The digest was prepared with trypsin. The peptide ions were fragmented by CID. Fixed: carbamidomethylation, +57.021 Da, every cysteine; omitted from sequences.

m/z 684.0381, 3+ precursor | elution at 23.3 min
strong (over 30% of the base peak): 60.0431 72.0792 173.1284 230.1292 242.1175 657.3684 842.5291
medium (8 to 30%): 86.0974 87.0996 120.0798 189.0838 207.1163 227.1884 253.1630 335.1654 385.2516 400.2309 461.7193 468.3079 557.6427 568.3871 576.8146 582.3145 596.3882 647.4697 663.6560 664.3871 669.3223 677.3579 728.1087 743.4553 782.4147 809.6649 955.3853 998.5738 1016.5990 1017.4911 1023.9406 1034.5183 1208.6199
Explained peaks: 1034.5183 is y8; 596.3882 is b5; 743.4553 is b6 +F; 842.5291 is b7 +V; 1016.5990 is b9 +SS; 1017.4911 is y8-NH3; 253.1630 is b2-NH3; 998.5738 is b9-H2O; 60.0431 is imm(S); 72.0792 is imm(V); 86.0974 is imm(L/I); 120.0798 is imm(F)
Top hit: LRVQVFVSSITESDRWK
ID confidence: 90%
PTMs: none; Formula: C92H148N26O27; Calculated monoisotopic mass: 2049.1007 Da; Precursor error: -4.0 ppm; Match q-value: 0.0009; Measured neutral mass: 2049.092 Da; Order taken from the database: L1-V5, I10-K17